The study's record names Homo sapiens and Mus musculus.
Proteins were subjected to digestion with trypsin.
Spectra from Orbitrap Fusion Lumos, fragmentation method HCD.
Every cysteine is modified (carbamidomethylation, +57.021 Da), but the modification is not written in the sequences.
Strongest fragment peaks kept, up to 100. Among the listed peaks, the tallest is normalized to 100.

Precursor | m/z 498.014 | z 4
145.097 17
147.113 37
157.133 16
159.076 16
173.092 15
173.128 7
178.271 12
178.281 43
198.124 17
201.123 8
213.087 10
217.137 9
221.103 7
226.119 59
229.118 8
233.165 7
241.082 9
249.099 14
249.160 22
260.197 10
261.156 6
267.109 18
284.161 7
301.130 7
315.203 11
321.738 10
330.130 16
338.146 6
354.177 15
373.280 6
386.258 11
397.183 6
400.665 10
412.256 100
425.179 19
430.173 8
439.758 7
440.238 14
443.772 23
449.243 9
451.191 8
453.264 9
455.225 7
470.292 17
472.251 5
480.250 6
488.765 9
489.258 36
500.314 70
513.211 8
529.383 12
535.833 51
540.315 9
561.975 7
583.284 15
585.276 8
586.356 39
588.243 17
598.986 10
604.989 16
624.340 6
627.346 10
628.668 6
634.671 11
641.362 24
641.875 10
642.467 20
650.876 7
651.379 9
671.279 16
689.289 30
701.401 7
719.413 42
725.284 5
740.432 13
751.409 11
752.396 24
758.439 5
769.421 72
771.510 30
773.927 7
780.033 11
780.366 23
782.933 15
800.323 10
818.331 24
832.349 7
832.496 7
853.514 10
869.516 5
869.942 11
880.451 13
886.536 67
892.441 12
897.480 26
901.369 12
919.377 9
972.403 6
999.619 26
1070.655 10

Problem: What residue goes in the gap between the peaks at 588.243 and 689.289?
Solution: Gap of 101.046 observed, consistent with residue mass 101.048 for threonine (T).

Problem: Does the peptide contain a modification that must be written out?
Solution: No reportable modification.

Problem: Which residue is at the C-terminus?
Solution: K, lysine.

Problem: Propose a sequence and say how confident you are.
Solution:
1. SAEHYTETALDEIRLLK - firm

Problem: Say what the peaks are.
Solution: 147.113 [y1] | 159.076 [b2] | 260.197 [y2] | 321.738 [y5++] | 338.146 [int. AEH] | 373.280 [y3] | 386.258 [y6++] | 397.183 [a4] | 400.665 [b7-H2O++] | 425.179 [b4] | 430.173 [int. EHY] | 443.772 [y7++] | 451.191 [b8-H2O++] | 500.314 [y8++] | 529.383 [y4] | 535.833 [y9++] | 586.356 [y10++] | 588.243 [b5] | 634.671 [y16+++] | 641.875 [y11-H2O++] | 642.467 [y5] | 650.876 [y11++] | 651.379 [y11++ 13C] | 671.279 [b6-H2O] | 689.289 [b6] | 701.401 [y12++] | 771.510 [y6] | 773.927 [y13-H2O++] | 782.933 [y13++] | 800.323 [b7-H2O] | 818.331 [b7] | 869.516 [y7-NH3] | 886.536 [y7] | 901.369 [b8-H2O] | 919.377 [b8] | 972.403 [b9-H2O] | 999.619 [y8] | 1070.655 [y9]

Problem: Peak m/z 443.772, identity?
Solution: m/z 443.772 is labelled y7++, which refers to the last 7 residues (DEIRLLK), charge 2+.

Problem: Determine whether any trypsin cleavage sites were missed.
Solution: Missed after R14; count 1.